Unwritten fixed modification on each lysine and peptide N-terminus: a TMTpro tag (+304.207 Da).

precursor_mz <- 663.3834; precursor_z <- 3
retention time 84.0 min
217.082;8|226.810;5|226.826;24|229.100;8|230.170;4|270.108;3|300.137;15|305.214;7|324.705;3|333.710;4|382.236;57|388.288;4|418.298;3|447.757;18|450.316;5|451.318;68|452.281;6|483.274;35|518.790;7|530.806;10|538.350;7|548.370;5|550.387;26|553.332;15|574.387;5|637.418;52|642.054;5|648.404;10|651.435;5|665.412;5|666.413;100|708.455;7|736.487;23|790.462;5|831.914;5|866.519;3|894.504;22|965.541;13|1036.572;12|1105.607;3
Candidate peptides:
1) FTLPMAASEVSVK - near certain
PTMs: only the fixed ones; Chemical formula: C78[13C]14H152N16[15N]4O25S; Monoisotopic mass: 1987.1309 Da; Precursor error: -1.3 ppm; Bonds covered: 10 of 12; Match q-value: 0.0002; Protein: Basal-body rod modification protein FlgD (flgD, Q6MHY7); Residues whose order the peaks leave open: P4-M5, S8-E9
Matched peaks:
  217.082 internal-SE
  229.100 internal-PM
  300.137 internal-PMA
  305.214 intact tag
  451.318 y1
  452.281 b1
  550.387 y2
  553.332 b2
  637.418 y3
  648.404 b3-H2O
  666.413 b3
  736.487 y4
  894.504 b5
  965.541 b6
  1036.572 b7
  1105.607 b8-H2O

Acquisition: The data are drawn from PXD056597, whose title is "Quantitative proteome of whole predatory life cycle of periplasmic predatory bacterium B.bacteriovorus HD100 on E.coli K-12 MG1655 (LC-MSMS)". Source organism: Bdellovibrio bacteriovorus HD100. Sample conditions: strain: HD100 and K-12 MG1655; material: cell pellet; genotype: wild type; medium: Ca/HEPES buffer. Proteins were proteolysed with trypsin. Recorded on Orbitrap Fusion Lumos.